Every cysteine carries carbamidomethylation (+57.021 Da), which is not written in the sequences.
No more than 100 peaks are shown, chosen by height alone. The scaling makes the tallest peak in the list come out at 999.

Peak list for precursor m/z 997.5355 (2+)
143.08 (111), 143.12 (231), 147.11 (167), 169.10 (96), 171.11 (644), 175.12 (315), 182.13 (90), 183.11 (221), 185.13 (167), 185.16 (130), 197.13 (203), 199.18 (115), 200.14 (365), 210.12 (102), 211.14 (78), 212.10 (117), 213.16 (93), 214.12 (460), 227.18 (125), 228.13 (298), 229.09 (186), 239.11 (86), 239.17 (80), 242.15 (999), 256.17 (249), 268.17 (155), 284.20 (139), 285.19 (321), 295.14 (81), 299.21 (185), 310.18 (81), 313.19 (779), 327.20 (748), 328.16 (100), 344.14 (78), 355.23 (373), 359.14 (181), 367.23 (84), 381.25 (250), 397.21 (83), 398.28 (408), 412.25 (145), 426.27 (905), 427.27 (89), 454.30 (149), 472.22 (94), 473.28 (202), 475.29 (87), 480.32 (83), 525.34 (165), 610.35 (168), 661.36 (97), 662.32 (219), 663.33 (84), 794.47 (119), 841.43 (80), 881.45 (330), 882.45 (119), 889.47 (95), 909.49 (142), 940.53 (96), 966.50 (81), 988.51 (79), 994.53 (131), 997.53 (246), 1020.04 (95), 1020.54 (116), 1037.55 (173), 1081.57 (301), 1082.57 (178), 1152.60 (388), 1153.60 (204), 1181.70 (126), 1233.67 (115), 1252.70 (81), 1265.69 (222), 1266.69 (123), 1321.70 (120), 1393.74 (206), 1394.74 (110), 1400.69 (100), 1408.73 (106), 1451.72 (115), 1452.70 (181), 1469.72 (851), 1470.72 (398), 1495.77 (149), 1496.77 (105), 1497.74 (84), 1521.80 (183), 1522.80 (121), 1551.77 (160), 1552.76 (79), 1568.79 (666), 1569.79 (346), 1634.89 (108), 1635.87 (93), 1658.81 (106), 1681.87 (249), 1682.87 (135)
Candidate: VAAALVE[Dehydrated]AANNVDDLAGALSK, probability 0.20; alternatively VAAALVEAANNVD[Dehydrated]DLAGALSK, probability 0.10; alternatively VAAALVEAANNVDD[Dehydrated]LAGALSK, probability 0.05; alternatively something else, probability 0.65
Precursor neutral mass: 1993.056 Da
Matched peaks (first sequence):
- y1, 147.11
- y5, 475.29
- y9, 889.47
- y15, 1469.72
- y16, 1568.79
- y17, 1681.87
- y17++, 841.43
- b2, 171.11
- b3, 242.15
- b4, 313.19
- b5, 426.27
- b6, 525.34
- y15-NH3, 1452.70
- y16-NH3, 1551.77
- a2, 143.12
- a4, 285.19
- a5, 398.28
- precursor++, 997.53
- internal AAA, 214.12
- internal AAL, 256.17
- internal ALV, 284.20
- internal AAAL, 327.20
- internal NNV, 328.16
- internal DDL, 344.14
- internal AALV, 355.23
- b5 13C, 427.27
- y15 13C, 1470.72
- y16-NH3 13C, 1552.76
- y16 13C, 1569.79
- y17 13C, 1682.87

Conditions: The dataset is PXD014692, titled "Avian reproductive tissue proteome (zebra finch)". Origin (species): Taeniopygia guttata. Protease used: trypsin. The instrument was Q Exactive, and the fragmentation method was HCD.